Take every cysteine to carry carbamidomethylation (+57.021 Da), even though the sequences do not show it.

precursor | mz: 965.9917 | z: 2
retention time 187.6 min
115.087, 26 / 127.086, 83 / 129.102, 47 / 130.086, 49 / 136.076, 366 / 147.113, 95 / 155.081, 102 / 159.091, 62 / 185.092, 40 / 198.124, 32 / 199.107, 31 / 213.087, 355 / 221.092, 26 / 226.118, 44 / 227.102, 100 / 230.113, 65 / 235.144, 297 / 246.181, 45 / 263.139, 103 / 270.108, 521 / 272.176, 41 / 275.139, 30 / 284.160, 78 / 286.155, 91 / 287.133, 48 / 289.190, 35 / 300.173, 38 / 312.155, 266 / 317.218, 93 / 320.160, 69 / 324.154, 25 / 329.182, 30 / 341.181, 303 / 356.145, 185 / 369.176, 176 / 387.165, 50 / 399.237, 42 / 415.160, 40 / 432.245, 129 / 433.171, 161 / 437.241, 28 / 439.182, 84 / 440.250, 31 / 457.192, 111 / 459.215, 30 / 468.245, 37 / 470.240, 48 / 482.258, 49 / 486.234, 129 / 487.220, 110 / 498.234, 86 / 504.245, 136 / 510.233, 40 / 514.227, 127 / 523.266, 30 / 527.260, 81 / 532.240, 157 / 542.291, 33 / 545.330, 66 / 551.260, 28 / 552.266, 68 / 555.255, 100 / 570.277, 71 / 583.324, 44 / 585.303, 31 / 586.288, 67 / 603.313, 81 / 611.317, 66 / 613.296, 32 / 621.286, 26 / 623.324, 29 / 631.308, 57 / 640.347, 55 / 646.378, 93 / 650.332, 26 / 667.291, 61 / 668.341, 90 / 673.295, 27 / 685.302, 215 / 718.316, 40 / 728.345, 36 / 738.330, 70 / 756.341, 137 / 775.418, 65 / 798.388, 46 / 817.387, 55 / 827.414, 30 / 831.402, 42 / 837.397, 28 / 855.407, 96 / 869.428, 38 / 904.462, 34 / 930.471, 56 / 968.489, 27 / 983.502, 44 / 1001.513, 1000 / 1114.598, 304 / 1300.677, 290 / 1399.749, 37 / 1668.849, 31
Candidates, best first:
- VYGPDVWLPEETLDAVK - 0.99
Theoretical neutral mass: 1929.9724 Da
Mass error: -1.8 ppm
Share of listed intensity explained: 62%
Bond coverage: 14 of 16
Protein: Isocitrate dehydrogenase [NADP] (icd, A0ABR4RLH2)
Position in protein: 79-95
Protein's organism: Bordetella bronchiseptica
Order not shown by the fragments: V1-Y2, P4-D5
Matched peaks:
1001.513,y9
270.108,int(GPD)
136.076,immonium Y
1114.598,y10
235.144,a2
1300.677,y11
312.155,int(PDV)
685.302,int(PEETLD)
356.145,int(PEE)
369.176,int(GPDV)
433.171,int(YGPD)
532.240,b5
504.245,a5
432.245,y4
514.227,b5-18
457.192,int(PEET)
263.139,b2
147.113,y1
646.378,y6
317.218,y3
498.234,int(PDVW)
603.313,a6
570.277,int(PEETL)
320.160,b3
545.330,y5
611.317,int(PDVWL)
775.418,y7
159.091,immonium W
631.308,b6
930.471,b8
817.387,b7
130.086,y1-17
129.102,y1-18
246.181,y2
983.502,y9-18
399.237,int(VWL)
1399.749,y12
904.462,y8
613.296,b6-18
1668.849,y15

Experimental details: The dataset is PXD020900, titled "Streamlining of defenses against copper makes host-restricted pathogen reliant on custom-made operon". The specimen is from Bordetella bronchiseptica. Sample details: material: cells; medium: Stainer-Scholte medium. Enzyme: trypsin. Acquisition was done on Q Exactive.